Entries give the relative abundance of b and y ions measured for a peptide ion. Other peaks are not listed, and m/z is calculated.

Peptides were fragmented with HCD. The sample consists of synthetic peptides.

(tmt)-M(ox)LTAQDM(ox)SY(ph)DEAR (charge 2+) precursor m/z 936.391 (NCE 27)
175.119  50 (y1+); 246.156  80 (y2+); 375.199  100 (y3+)
377.206  45 (b1+); 490.226  7 (y4+); 490.290  33 (b2+)
591.337  33 (b3+); 662.374  13 (b4+); 733.255  6 (y5+)
790.433  17 (b5+); 820.287  11 (y6+); 967.323  65 (y7+)
1082.350  15 (y8+); 1281.445  17 (y10+); 1382.493  10 (y11+)
1495.577  9 (y12+); 1497.584  19 (b10+); 1626.627  7 (b11+)
1697.664  9 (b12+)

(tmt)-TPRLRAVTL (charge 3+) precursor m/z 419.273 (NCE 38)
132.102  100 (y1+); 233.150  76 (y2+); 292.690  48 (b3++)
331.218  82 (b1+); 332.218  15 (y3+); 349.232  12 (b4++)
427.282  12 (b5++); 462.801  21 (b6++); 463.301  58 (y8++)
512.335  9 (b7++); 559.356  18 (y5+); 562.859  3 (b8++)
672.440  18 (y6+); 697.456  3 (b4+); 925.594  3 (y8+)

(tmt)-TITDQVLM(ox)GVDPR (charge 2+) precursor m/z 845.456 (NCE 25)
175.119  2 (y1+); 272.172  100 (y2+); 331.218  2 (b1+)
444.302  2 (b2+); 545.350  1 (b3+); 660.377  8 (b4+)
788.435  2 (b5+); 887.504  4 (b6+); 1000.588  3 (b7+)
1030.535  2 (y9+); 1147.623  2 (b8+); 1303.713  2 (b10+)
1418.740  37 (b11+)

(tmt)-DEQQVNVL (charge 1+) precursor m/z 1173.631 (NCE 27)
345.197  10 (b1+); 474.240  19 (b2+); 602.298  25 (b3+)
700.399  1 (y6+); 730.357  65 (b4+); 829.425  84 (b5+)
943.468  71 (b6+); 1042.537  100 (b7+)

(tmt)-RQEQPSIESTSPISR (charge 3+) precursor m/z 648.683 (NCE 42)
175.119  72 (y1+); 193.639  11 (b1++); 236.648  12 (y4++)
257.669  11 (b2++); 262.151  19 (y2+); 280.164  12 (y5++)
322.190  89 (b3++); 375.235  9 (y3+); 386.219  76 (b4++)
386.271  18 (b1+); 434.746  39 (b5++); 472.288  61 (y4+)
478.262  100 (b6++); 514.330  9 (b2+); 534.804  29 (b7++)
559.320  37 (y5+); 587.309  5 (y11++); 599.325  56 (b8++)
642.841  21 (b9++); 643.372  58 (b3+); 660.367  36 (y6+)
693.365  11 (b10++); 736.881  8 (b11++); 747.400  80 (y7+)
771.431  32 (b4+); 876.442  75 (y8+); 885.465  5 (b14++)
955.516  17 (b6+); 989.526  26 (y9+); 1076.558  18 (y10+)
1173.611  24 (y11+)

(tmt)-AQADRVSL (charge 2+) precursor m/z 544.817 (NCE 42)
132.102  22 (y1+); 219.134  41 (y2+); 301.207  46 (b1+)
386.219  85 (b5++); 429.266  69 (b2+); 435.753  5 (b6++)
474.303  73 (y4+); 479.269  19 (b7++); 500.303  47 (b3+)
589.330  7 (y5+); 615.330  100 (b4+); 660.367  14 (y6+)
788.426  15 (y7+)

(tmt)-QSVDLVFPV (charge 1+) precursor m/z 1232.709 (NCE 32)
215.139  4 (y2+); 358.229  15 (b1+); 362.207  2 (y3+)
445.261  13 (b2+); 544.329  13 (b3+); 659.356  96 (b4+)
772.440  88 (b5+); 871.509  100 (b6+); 1018.577  44 (b7+)

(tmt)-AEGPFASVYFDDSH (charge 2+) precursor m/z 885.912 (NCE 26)
156.077  100 (y1+); 243.109  71 (y2+); 301.207  11 (b1+)
358.136  34 (y3+); 430.250  25 (b2+); 473.163  33 (y4+)
487.271  10 (b3+); 620.231  37 (y5+); 731.393  11 (b5+)
783.294  39 (y6+); 802.430  24 (b6+); 882.363  7 (y7+)
889.462  25 (b7+); 969.395  7 (y8+); 988.530  43 (b8+)
1040.432  4 (y9+); 1151.593  29 (b9+); 1284.553  3 (y11+)
1298.662  14 (b10+); 1341.575  5 (y12+); 1413.689  13 (b11+)
1470.617  2 (y13+); 1528.716  23 (b12+); 1615.748  23 (b13+)

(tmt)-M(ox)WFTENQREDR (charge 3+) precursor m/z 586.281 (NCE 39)
175.119  100 (y1+); 288.148  3 (y4++); 290.146  55 (y2+)
352.178  6 (y5++); 377.206  9 (b1+); 409.199  38 (y6++)
419.188  14 (y3+); 473.720  28 (y7++); 524.244  4 (y8++)
563.285  10 (b2+); 575.290  1 (y4+); 597.779  9 (y9++)
669.827  1 (b8++); 690.818  16 (y10++); 710.353  5 (b3+)
791.862  2 (b10++); 817.391  1 (y6+); 940.444  1 (b5+)
946.434  1 (y7+); 1194.550  1 (y9+)

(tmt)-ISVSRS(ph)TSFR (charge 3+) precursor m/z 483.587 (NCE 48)
175.119  100 (y1+); 322.187  17 (y2+); 343.254  60 (b1+)
386.748  13 (b5++); 409.219  24 (y3+); 430.286  100 (b2+)
470.247  3 (b6++); 510.267  16 (y4+); 529.355  24 (b3+)
616.387  12 (b4+)

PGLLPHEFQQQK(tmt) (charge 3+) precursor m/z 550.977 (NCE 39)
155.081  71 (b2+); 268.166  54 (b3+); 308.184  22 (b6++)
372.706  24 (b7++); 376.276  100 (y1+); 381.250  15 (b4+)
478.302  21 (b5+); 504.334  58 (y2+); 587.314  28 (y7++)
615.361  29 (b6+); 632.393  39 (y3+); 635.841  38 (y8++)
692.383  5 (y9++); 748.925  5 (y10++); 760.451  23 (y4+)
777.435  7 (y11++); 907.520  36 (y5+); 1019.531  13 (b9+)
1036.562  23 (y6+); 1173.621  4 (y7+)

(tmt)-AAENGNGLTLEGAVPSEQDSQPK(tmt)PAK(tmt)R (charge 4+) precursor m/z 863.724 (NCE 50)
175.119  23 (y1+); 301.207  50 (b1+); 302.211  7 (y3++)
372.244  72 (b2+); 457.294  3 (y8+++); 501.287  70 (b3+)
532.377  4 (y2+); 577.892  12 (y6++); 603.414  2 (y3+)
615.330  48 (b4+); 672.351  48 (b5+); 685.438  12 (y8++)
700.467  23 (y4+); 786.394  54 (b6+); 843.416  100 (b7+)
915.018  1 (y12++); 956.500  21 (b8+); 1057.548  10 (b9+)
1154.777  16 (y6+); 1369.868  5 (y8+); 1484.895  1 (y9+)

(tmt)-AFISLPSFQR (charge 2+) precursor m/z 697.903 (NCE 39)
175.119  66 (y1+); 301.207  89 (b1+); 303.178  9 (y2+)
448.276  85 (b2+); 450.246  7 (y3+); 537.278  4 (y4+)
561.360  51 (b3+); 634.331  49 (y5+); 648.392  100 (b4+)
747.415  18 (y6+); 761.476  77 (b5+); 834.447  51 (y7+)
858.529  3 (b6+); 945.561  18 (b7+); 947.531  30 (y8+)
1092.629  5 (b8+); 1094.599  52 (y9+); 1220.688  12 (b9+)